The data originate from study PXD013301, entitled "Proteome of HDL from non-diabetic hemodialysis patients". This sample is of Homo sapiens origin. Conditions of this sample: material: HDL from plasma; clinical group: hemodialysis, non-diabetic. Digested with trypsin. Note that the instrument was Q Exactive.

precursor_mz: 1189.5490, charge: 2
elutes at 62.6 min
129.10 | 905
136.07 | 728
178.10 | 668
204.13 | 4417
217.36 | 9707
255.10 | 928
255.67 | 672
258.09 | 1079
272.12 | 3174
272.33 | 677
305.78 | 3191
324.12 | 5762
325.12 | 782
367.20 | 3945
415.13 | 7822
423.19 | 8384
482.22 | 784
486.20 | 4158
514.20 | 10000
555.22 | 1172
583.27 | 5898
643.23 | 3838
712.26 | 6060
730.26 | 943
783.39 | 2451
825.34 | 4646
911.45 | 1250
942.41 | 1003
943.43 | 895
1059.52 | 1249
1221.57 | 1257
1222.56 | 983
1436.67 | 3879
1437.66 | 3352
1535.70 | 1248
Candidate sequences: {"[+27.9949]-EPC[+57.0215]VESLVSQYFQTVTDYGK": "90%"}
Mods: formylation on the N-terminus and carbamidomethylation on C3 | Cleavages seen: 13 of 19 | Protein match: Apolipoprotein A-II (APOA2, P02652) | Taxon: Homo sapiens | Precursor neutral mass: 2377.083 Da | Residues whose order the peaks leave open: E1-P2, L7-V8, S9-Q10, Y11-F12, T14-V15, G19-K20
Peak annotations: 129.10: y(1)-H2O | 136.07: imm. Y | 204.13: y(2) | 255.10: b(2) | 258.09: PC[+57.0215] internal | 367.20: y(3) | 415.13: b(3) | 482.22: y(4) | 486.20: a(4) | 514.20: b(4) | 583.27: y(5) | 643.23: b(5) | 712.26: b(6)-H2O | 730.26: b(6) | 783.39: y(7) | 825.34: b(7)-H2O | 911.45: y(8) | 942.41: b(8) | 1221.57: y(10) | 1436.67: y(12)